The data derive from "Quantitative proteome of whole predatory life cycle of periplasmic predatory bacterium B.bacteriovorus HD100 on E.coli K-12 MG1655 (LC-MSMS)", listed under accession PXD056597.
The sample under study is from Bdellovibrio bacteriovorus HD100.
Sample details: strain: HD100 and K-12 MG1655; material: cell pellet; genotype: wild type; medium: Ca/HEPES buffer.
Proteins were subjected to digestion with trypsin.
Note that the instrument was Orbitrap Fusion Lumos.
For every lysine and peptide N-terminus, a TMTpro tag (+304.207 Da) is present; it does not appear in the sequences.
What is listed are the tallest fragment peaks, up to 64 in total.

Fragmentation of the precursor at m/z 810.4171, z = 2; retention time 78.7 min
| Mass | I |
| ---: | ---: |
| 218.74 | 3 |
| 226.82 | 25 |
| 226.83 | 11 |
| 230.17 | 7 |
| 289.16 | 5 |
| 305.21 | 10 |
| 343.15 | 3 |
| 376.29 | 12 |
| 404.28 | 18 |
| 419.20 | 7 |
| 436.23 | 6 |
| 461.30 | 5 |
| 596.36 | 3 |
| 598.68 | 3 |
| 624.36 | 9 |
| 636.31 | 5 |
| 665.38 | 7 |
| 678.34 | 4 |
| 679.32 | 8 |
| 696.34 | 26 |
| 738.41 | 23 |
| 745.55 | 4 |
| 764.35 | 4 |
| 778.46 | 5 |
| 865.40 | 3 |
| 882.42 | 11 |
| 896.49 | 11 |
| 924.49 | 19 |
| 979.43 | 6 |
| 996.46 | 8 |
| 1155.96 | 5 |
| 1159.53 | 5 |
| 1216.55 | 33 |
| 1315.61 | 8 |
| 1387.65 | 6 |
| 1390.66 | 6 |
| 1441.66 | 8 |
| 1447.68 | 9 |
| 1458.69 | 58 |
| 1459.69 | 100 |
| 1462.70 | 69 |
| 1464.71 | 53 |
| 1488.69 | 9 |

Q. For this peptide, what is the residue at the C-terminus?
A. Arginine [R].

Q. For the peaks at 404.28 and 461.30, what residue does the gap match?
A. Here the gap is 57.02, a match for glycine (G) with its residue mass of 57.02.

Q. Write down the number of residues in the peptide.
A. 11 amino acid residues.

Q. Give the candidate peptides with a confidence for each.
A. VGYNWPYFGGR
Posterior probability: 99%
Competing matches: none found

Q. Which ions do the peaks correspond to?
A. 289.16 y3 +GGR; 436.23 y4 +F; 696.34 y6 +PY; 882.42 y7 +W; 996.46 y8 +N; 1159.53 y9 +Y; 1216.55 y10 +G; 404.28 b1 +V; 461.30 b2 +G; 624.36 b3 +Y; 738.41 b4 +N; 924.49 b5 +W; 419.20 y4-NH3; 679.32 y6-NH3; 865.40 y7-NH3; 979.43 y8-NH3; 376.29 a1; 896.49 a5; 305.21 cleaved tag

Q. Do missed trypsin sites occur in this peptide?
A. Zero.